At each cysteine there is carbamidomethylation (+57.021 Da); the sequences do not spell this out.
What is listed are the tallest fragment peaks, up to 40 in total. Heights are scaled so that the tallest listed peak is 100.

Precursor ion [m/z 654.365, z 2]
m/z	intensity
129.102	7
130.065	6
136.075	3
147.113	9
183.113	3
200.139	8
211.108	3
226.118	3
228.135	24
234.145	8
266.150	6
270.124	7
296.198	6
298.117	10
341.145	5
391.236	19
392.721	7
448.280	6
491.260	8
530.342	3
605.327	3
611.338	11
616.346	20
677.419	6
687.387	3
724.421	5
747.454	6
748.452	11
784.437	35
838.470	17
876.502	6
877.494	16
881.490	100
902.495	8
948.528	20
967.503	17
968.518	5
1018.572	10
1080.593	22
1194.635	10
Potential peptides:
#1 INLENLYTISK: 0.99
Chemical formula: C59H98N14O19; Matched intensity: 31%; Backbone bonds with an ion: 9 of 10; Protein match: Carboxylic ester hydrolase (LOC113502559, A0A7E5WGZ1); Protein positions: 382-392; Protein's organism: Trichoplusia ni
Peaks accounted for:
129.102	7	y1-18
130.065	6	unassigned
136.075	3	Imm-Y
147.113	9	y1
183.113	3	unassigned
200.139	8	a2
211.108	3	b2-17
226.118	3	unassigned
228.135	24	b2
234.145	8	y2
266.150	6	unassigned
270.124	7	unassigned
296.198	6	unassigned
298.117	10	unassigned
341.145	5	unassigned
391.236	19	unassigned
392.721	7	unassigned
448.280	6	y4
491.260	8	unassigned
530.342	3	unassigned
605.327	3	unassigned
611.338	11	y5
616.346	20	unassigned
677.419	6	unassigned
687.387	3	unassigned
724.421	5	y6
747.454	6	unassigned
748.452	11	unassigned
784.437	35	unassigned
838.470	17	y7
876.502	6	unassigned
877.494	16	unassigned
881.490	100	unassigned
902.495	8	unassigned
948.528	20	unassigned
967.503	17	y8
968.518	5	unassigned
1018.572	10	unassigned
1080.593	22	y9
1194.635	10	y10

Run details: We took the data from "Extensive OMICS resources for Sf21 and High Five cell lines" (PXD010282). Species listed for the study: Spodoptera frugiperda and Trichoplusia ni. Recorded for this sample: strain: High Five; material: cells; extract: tryptic peptides, high pH reversed-phase prefractionated; method: MaxQuant Andromeda peak list, HCD FTMS. Cleaved with trypsin. Processing: isotope clusters collapsed and converted to charge 1; other peaks left as measured.